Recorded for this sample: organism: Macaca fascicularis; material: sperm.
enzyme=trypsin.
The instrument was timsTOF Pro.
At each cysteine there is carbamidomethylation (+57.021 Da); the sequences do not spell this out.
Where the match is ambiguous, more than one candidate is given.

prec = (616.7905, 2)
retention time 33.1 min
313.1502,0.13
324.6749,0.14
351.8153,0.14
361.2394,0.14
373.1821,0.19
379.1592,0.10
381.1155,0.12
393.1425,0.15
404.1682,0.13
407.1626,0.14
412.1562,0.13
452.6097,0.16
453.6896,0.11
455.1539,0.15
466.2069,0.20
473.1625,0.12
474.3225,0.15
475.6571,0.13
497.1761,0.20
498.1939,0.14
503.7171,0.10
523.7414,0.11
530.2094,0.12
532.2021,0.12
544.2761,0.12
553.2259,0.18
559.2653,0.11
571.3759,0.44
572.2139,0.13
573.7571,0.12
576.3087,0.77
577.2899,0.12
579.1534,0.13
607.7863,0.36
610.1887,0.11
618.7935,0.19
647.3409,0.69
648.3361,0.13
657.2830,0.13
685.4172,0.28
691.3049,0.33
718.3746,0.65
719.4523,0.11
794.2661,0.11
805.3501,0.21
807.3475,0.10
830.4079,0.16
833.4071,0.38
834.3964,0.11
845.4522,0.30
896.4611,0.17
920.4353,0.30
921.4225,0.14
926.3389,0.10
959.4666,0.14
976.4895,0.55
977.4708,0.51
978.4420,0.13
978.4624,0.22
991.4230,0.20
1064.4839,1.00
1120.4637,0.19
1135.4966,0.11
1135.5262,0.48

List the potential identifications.
PASGSDAASVQSR [secure]

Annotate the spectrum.
313.15: b(4)
373.18: y(3)-17
523.74: y(11)-18^2+
559.27: y(12)-18^2+
576.31: y(5)
607.79: prec-18^2+
647.34: y(6)
657.28: b(8)
718.37: y(7)
833.41: y(8)
920.44: y(9)
959.47: y(10)-18
977.47: y(10)
1064.48: y(11)
1135.53: y(12)

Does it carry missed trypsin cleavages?
Count: 0.

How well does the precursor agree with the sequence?
m/z (calc) = 616.7969; error = -10.4 ppm.

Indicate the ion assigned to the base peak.
At m/z 1064.4839: y(11), corresponding to the last 11 residues (SGSDAASVQSR), charge 1+.

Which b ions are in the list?
b4 and b8.